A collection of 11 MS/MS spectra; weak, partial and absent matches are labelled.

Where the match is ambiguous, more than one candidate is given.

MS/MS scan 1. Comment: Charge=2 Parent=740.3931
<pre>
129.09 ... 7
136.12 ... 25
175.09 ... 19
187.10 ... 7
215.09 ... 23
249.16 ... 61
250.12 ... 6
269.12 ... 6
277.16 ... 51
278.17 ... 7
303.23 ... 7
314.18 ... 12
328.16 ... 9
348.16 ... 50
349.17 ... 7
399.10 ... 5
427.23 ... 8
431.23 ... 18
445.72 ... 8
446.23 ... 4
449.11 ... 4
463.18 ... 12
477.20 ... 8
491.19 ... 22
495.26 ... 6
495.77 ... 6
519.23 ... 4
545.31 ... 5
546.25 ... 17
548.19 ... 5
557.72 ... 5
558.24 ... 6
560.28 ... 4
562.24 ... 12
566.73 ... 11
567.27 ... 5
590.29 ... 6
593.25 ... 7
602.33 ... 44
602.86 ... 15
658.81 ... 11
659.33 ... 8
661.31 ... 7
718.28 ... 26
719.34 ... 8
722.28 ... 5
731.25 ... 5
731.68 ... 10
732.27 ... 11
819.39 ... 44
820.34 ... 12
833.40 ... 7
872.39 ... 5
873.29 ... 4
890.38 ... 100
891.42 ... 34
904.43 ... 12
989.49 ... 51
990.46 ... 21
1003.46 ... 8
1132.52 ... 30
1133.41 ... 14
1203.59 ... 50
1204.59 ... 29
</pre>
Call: YLAE(+14.02)VATGDDKKR (90%)
Elemental formula: C64H106N18O22
Mass error: -0.9 ppm
Measured neutral mass: 1478.772 Da
Matched peaks: [(175.09, "y1"), (249.16, "a2"), (277.16, "b2"), (303.23, "y2"), (348.16, "b3"), (431.23, "y3"), (445.72, "y8^2"), (463.18, "a4"), (491.19, "b4"), (495.26, "y9^2"), (546.25, "y4"), (557.72, "y10-H2O^2"), (562.24, "a5"), (566.73, "y10^2"), (590.29, "b5"), (593.25, "y11-H2O^2"), (602.33, "y11^2"), (658.81, "y12^2"), (718.28, "y6"), (719.34, "y6+i"), (731.68, "precursor-H2O^2"), (819.39, "y7"), (820.34, "y7+i"), (872.39, "y8-H2O"), (890.38, "y8"), (891.42, "y8+i"), (989.49, "y9"), (990.46, "y9+i"), (1132.52, "y10"), (1133.41, "y10+i"), (1203.59, "y11"), (1204.59, "y11+i")]

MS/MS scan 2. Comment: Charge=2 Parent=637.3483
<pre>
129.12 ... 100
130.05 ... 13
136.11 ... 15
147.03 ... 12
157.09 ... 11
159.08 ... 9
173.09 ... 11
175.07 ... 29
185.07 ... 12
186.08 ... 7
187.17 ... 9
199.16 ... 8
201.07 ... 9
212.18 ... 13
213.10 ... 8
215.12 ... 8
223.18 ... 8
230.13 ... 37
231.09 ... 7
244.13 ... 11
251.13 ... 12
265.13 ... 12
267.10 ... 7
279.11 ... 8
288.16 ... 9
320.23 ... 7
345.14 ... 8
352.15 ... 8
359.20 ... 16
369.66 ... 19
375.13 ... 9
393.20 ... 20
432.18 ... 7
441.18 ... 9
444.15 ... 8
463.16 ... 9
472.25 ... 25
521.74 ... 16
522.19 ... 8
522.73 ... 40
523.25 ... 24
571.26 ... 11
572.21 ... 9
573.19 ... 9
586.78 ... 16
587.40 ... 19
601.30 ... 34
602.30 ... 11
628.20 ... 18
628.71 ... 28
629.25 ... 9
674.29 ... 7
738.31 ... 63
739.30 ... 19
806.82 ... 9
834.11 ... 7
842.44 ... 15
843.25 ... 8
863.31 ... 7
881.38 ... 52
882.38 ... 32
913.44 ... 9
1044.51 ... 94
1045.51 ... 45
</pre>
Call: TKYE(+14.02)HELALR (90%)
Elemental formula: C57H92N16O17
Mass error: -0.5 ppm
Measured neutral mass: 1272.682 Da
Matched peaks: [(136.11, "imm. Y"), (157.09, "y1-H2O"), (175.07, "y1"), (212.18, "b2-H2O"), (230.13, "b2"), (288.16, "y2"), (359.20, "y3"), (369.66, "y6^2"), (375.13, "b3-H2O"), (393.20, "b3"), (432.18, "y7-H2O^2"), (441.18, "y7^2"), (472.25, "y4"), (522.73, "y8^2"), (586.78, "y9^2"), (601.30, "y5"), (602.30, "y5+i"), (628.20, "precursor-H2O^2"), (738.31, "y6"), (739.30, "y6+i"), (863.31, "y7-H2O"), (881.38, "y7"), (882.38, "y7+i"), (1044.51, "y8"), (1045.51, "y8+i")]

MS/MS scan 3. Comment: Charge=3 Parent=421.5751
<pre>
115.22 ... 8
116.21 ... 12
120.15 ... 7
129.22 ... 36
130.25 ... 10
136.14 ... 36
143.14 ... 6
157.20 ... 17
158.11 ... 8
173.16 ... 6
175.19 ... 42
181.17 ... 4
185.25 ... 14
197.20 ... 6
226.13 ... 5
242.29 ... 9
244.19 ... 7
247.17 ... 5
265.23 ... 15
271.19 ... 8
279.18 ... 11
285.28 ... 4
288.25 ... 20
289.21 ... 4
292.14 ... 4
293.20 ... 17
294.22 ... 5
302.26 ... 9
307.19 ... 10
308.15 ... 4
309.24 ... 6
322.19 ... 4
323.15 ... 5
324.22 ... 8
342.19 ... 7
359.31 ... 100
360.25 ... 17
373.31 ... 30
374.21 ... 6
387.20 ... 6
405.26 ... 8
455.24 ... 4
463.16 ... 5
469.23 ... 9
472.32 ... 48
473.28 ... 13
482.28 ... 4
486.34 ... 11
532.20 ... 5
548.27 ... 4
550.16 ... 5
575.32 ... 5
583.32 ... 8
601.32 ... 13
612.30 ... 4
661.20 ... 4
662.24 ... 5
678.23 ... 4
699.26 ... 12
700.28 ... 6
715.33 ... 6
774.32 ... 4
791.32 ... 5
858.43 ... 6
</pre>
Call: no reliable match
Measured neutral mass: 1261.703 Da

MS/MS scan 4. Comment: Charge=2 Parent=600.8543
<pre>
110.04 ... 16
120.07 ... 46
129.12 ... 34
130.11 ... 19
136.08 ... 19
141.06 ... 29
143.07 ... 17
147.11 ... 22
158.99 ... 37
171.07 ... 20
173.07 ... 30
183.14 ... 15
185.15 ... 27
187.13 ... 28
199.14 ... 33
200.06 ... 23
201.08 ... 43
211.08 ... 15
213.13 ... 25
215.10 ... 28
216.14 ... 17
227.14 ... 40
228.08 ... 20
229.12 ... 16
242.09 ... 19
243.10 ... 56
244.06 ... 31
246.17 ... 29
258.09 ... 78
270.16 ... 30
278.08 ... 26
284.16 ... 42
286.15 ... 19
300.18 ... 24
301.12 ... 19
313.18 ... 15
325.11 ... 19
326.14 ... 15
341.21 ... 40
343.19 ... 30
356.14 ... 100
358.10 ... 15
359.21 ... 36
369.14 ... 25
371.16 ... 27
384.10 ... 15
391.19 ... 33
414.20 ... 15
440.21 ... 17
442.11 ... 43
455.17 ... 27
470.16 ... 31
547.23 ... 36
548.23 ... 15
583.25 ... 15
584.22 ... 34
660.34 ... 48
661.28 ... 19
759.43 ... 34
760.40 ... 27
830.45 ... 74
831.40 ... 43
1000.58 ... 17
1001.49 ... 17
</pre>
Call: unassigned
Measured neutral mass: 1199.694 Da

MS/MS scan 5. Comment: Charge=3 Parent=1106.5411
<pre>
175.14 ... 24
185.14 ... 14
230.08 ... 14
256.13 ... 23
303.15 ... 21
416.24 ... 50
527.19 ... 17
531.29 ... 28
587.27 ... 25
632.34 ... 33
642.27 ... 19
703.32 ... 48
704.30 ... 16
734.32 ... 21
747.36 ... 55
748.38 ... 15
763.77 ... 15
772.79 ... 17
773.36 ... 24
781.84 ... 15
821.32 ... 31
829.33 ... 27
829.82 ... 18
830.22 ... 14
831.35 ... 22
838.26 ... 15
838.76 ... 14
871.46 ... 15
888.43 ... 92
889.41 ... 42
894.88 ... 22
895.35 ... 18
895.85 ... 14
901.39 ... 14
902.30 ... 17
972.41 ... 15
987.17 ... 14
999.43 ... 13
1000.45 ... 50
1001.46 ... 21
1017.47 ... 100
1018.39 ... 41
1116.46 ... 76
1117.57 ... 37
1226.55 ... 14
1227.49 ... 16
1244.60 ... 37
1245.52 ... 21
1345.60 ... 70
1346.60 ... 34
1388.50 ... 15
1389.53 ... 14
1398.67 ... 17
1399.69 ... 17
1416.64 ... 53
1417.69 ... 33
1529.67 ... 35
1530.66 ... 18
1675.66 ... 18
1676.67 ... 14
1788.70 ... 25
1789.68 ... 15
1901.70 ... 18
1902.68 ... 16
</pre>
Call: VREAMC(+57.02)PGVSGEDSSLLLATQVEGQATN(+0.98)LQR (98%)
Elemental formula: C136H229N41O51S2
Mass error: -0.4 ppm
Measured neutral mass: 3316.601 Da
Matched peaks: [(175.14, "y1"), (256.13, "b2"), (303.15, "y2"), (416.24, "y3"), (531.29, "y4"), (587.27, "b5"), (632.34, "y5"), (703.32, "y6"), (704.30, "y6+i"), (747.36, "b6"), (748.38, "b6+i"), (772.79, "b15-H2O^2"), (781.84, "b15^2"), (829.33, "b16-H2O^2"), (831.35, "y7"), (838.26, "b16^2"), (871.46, "y8-NH3"), (888.43, "y8"), (889.41, "y8+i"), (894.88, "b17^2"), (901.39, "b8"), (972.41, "a9"), (987.17, "b19^2"), (999.43, "y9-H2O"), (1000.45, "b9"), (1001.46, "b9+i"), (1017.47, "y9"), (1018.39, "y9+i"), (1116.46, "y10"), (1117.57, "y10+i"), (1226.55, "y11-H2O"), (1227.49, "y11-NH3"), (1244.60, "y11"), (1245.52, "y11+i"), (1345.60, "y12"), (1346.60, "y12+i"), (1388.50, "b13"), (1389.53, "b13+i"), (1398.67, "y13-H2O"), (1416.64, "y13"), (1417.69, "y13+i"), (1529.67, "y14"), (1530.66, "y14+i"), (1675.66, "b16"), (1676.67, "b16+i"), (1788.70, "b17"), (1789.68, "b17+i")]

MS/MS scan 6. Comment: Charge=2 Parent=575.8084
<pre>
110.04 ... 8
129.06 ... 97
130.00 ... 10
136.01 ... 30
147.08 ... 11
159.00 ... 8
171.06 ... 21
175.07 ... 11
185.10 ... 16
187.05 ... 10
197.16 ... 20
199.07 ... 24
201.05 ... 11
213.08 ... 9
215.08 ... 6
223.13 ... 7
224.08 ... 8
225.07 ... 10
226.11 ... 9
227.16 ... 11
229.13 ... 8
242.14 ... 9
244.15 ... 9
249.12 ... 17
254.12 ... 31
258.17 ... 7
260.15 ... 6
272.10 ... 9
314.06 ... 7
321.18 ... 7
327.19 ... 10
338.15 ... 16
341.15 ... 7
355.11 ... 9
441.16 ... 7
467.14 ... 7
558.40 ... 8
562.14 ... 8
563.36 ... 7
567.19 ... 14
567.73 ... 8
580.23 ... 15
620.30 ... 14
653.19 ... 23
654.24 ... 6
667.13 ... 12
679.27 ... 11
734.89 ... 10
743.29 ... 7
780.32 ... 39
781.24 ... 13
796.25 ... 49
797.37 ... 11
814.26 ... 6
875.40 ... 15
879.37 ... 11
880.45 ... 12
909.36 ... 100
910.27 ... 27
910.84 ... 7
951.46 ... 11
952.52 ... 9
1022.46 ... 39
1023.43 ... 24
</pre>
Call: KLLE(+14.02)GEEYR (75%); KLLEGE(+14.02)EYR (10%)
The peaks do not settle the modification site.
Measured neutral mass: 1149.602 Da
Matched peaks (best match): [(136.01, "imm. Y"), (175.07, "y1"), (224.08, "b2-H2O"), (225.07, "b2-NH3"), (242.14, "b2"), (321.18, "y2-NH3"), (327.19, "a3"), (338.15, "y2 or b3-NH3"), (355.11, "b3"), (467.14, "y3"), (653.19, "y5"), (654.24, "y5+i"), (796.25, "y6"), (797.37, "y6+i"), (909.36, "y7"), (910.27, "y7+i"), (1022.46, "y8"), (1023.43, "y8+i")]

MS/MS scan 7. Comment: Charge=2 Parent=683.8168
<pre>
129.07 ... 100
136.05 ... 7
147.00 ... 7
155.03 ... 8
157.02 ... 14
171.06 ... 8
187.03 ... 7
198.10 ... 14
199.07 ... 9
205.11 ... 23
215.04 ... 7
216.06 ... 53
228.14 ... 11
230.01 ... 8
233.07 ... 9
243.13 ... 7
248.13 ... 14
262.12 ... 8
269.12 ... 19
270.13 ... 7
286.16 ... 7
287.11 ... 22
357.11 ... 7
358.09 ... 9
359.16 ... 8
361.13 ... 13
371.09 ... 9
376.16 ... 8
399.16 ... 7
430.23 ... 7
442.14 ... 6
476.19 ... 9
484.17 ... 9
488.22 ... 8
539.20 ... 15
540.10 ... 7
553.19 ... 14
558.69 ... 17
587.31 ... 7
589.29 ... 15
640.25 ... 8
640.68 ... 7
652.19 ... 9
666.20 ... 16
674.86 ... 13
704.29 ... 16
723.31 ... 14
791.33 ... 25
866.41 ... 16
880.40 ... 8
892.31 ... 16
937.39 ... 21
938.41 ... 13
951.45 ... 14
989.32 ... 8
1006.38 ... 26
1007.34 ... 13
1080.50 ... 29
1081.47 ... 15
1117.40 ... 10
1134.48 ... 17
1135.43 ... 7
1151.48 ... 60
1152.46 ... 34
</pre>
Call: TMQNTSDLD(+14.02)TAR (50%); TMQNTSDLDTAR(+14.02) (40%)
The peaks do not settle the modification site.
Measured neutral mass: 1365.619 Da
Matched peaks (best match): [(157.02, "y1-H2O"), (205.11, "a2"), (215.04, "b2-H2O"), (228.14, "y2-H2O"), (233.07, "b2"), (361.13, "b3"), (476.19, "y4"), (589.29, "y5"), (674.86, "precursor-H2O^2"), (704.29, "y6"), (791.33, "y7"), (892.31, "y8"), (1006.38, "y9"), (1007.34, "y9+i"), (1134.48, "y10"), (1135.43, "y10+i")]

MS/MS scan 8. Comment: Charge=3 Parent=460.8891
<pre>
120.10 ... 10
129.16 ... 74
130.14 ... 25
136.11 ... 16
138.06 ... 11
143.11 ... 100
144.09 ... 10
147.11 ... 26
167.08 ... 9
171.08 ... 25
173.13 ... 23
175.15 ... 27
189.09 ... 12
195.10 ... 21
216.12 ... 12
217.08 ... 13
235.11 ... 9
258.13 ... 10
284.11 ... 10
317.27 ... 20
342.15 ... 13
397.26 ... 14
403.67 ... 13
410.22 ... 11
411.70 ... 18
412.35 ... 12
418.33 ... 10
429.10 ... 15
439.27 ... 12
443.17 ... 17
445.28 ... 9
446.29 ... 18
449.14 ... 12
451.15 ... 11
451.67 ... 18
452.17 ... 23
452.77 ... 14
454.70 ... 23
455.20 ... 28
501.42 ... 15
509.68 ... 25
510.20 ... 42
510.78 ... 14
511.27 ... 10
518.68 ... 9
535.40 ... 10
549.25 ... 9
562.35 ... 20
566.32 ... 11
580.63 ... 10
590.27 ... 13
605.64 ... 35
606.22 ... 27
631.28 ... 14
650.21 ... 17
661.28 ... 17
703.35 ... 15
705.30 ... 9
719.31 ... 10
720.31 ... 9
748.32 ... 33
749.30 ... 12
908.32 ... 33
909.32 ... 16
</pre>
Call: GLSSQC(+57.02)SNTEK(+14.02)R (45%); GLSSQC(+57.02)SNTE(+14.02)KR (25%); GLSSQC(+57.02)SNTEKR(+14.02) (20%)
The peaks do not settle the modification site.
Measured neutral mass: 1379.645 Da
Matched peaks (best match): [(143.11, "a2"), (171.08, "b2"), (175.15, "y1"), (258.13, "b3"), (317.27, "y2 or b6^2"), (446.29, "y3"), (454.70, "y7^2"), (518.68, "y8^2"), (562.35, "y9^2"), (605.64, "y10^2"), (661.28, "y5"), (748.32, "y6"), (749.30, "y6+i"), (908.32, "y7"), (909.32, "y7+i")]

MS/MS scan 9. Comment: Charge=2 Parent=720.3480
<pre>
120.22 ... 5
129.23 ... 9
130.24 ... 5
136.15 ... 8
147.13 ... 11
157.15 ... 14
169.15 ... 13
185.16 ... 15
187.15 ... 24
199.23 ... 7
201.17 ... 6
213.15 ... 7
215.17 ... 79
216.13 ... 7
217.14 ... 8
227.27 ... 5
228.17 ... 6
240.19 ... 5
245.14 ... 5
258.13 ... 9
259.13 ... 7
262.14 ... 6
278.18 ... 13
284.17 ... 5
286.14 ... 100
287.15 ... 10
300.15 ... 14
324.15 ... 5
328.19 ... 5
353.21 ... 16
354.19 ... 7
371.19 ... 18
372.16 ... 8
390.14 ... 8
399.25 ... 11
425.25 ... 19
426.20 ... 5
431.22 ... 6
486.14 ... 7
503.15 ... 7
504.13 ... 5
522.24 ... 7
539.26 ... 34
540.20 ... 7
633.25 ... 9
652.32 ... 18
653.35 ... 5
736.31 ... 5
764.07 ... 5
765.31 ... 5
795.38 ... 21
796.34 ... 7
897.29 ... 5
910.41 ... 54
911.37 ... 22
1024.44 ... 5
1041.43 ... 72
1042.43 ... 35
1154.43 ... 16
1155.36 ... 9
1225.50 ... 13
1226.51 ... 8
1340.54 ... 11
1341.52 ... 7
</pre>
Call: VDALMDE(+14.02)INFMK (85%)
Elemental formula: C63H102N14O20S2
Mass error: -1.5 ppm
Measured neutral mass: 1438.681 Da
Matched peaks: [(120.22, "imm. F"), (147.13, "y1"), (187.15, "a2"), (215.17, "b2"), (258.13, "a3"), (278.18, "y2"), (286.14, "b3"), (371.19, "a4"), (399.25, "b4"), (425.25, "y3"), (426.20, "y3+i"), (522.24, "y4-NH3"), (539.26, "y4"), (540.20, "y4+i"), (652.32, "y5"), (653.35, "y5+i"), (795.38, "y6"), (796.34, "y6+i"), (910.41, "y7"), (911.37, "y7+i"), (1024.44, "y8-NH3"), (1041.43, "y8"), (1042.43, "y8+i"), (1154.43, "y9"), (1155.36, "y9+i"), (1225.50, "y10"), (1226.51, "y10+i"), (1340.54, "y11"), (1341.52, "y11+i")]

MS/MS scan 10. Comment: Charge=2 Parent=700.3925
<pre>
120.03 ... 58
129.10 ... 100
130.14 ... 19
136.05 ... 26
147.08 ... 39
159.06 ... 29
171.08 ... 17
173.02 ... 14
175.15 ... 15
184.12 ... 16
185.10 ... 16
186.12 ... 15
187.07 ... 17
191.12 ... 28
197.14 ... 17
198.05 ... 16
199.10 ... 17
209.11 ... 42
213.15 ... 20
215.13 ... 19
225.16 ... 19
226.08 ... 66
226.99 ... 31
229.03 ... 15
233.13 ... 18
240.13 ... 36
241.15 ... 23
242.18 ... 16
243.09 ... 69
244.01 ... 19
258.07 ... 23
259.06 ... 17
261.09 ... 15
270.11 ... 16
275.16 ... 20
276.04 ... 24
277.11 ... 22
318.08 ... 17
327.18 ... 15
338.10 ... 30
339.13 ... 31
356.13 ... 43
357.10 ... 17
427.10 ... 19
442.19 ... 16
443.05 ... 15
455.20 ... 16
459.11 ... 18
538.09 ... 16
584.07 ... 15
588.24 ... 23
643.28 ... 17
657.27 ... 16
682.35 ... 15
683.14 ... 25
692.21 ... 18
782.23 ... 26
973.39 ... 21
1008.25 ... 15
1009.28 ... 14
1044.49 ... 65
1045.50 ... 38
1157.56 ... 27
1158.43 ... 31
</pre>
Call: NKLAE(+14.02)LEEALQK (50%); NKLAELE(+14.02)EALQK (35%); NKLAELEE(+14.02)ALQK (5%)
The peaks do not settle the modification site.
Measured neutral mass: 1398.770 Da
Matched peaks (best match): [(129.10, "y1-H2O"), (147.08, "y1"), (215.13, "a2"), (225.16, "b2-H2O"), (226.08, "b2-NH3"), (243.09, "b2"), (258.07, "y2-NH3"), (275.16, "y2"), (338.10, "b3-H2O"), (339.13, "b3-NH3"), (356.13, "b3"), (427.10, "b4"), (442.19, "y4-NH3"), (459.11, "y4"), (588.24, "y5"), (643.28, "y11^2"), (973.39, "y8"), (1044.49, "y9"), (1045.50, "y9+i"), (1157.56, "y10")]

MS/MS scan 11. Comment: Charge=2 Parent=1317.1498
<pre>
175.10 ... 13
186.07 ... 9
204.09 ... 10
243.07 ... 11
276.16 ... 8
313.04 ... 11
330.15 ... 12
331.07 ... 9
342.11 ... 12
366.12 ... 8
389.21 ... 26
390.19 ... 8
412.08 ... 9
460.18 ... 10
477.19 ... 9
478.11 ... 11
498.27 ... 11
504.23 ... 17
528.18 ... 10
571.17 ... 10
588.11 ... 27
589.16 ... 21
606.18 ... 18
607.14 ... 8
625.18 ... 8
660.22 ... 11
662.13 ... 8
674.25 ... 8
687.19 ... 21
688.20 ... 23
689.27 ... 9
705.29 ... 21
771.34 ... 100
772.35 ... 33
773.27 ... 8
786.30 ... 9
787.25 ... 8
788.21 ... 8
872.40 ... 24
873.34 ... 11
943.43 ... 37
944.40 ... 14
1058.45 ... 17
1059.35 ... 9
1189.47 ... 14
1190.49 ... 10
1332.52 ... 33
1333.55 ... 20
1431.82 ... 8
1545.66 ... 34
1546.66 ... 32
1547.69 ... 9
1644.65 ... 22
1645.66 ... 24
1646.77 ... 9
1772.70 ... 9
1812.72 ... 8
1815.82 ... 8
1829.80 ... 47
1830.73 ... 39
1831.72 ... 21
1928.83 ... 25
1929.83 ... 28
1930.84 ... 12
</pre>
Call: EFSNQVVGQVNVE(+14.02)MDATPGIDLTR (90%)
Elemental formula: C112H181N31O40S
Mass error: +1.8 ppm
Measured neutral mass: 2632.285 Da
Matched peaks: [(175.10, "y1"), (276.16, "y2"), (389.21, "y3"), (390.19, "y3+i"), (460.18, "b4-H2O"), (478.11, "b4"), (504.23, "y4"), (588.11, "b5-H2O"), (606.18, "b5"), (607.14, "b5+i"), (674.25, "y6"), (687.19, "b6-H2O"), (688.20, "b6-NH3"), (689.27, "b6-NH3+i"), (705.29, "b6"), (771.34, "y7"), (772.35, "y7+i"), (786.30, "b7-H2O"), (872.40, "y8"), (873.34, "y8+i"), (943.43, "y9"), (944.40, "y9+i"), (1058.45, "y10"), (1059.35, "y10+i"), (1189.47, "y11"), (1190.49, "y11+i"), (1332.52, "y12"), (1333.55, "y12+i"), (1545.66, "y14"), (1546.66, "y14+i"), (1644.65, "y15"), (1645.66, "y15+i"), (1772.70, "y16"), (1812.72, "y17-NH3"), (1829.80, "y17"), (1830.73, "y17+i"), (1928.83, "y18"), (1929.83, "y18+i")]

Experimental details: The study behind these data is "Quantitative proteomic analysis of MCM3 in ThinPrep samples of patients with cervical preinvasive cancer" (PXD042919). The sample material stems from Homo sapiens. Pilot clinical proteomics study testing whether proteins measured in residual ThinPrep cervical cytology samples (notably MCM3 and EVPL) can discriminate women with no lesion (NILM), ASC-US and low-grade lesion or worse (≥LSIL). These runs are the label-free DDA shotgun analyses of individual patient ThinPrep samples, measured in monthly batches on two Orbitrap instruments; targeted PRM was used for quantification. Peptides were produced with trypsin as the protease. The fragment scans are low resolution (about ±0.5 m/z).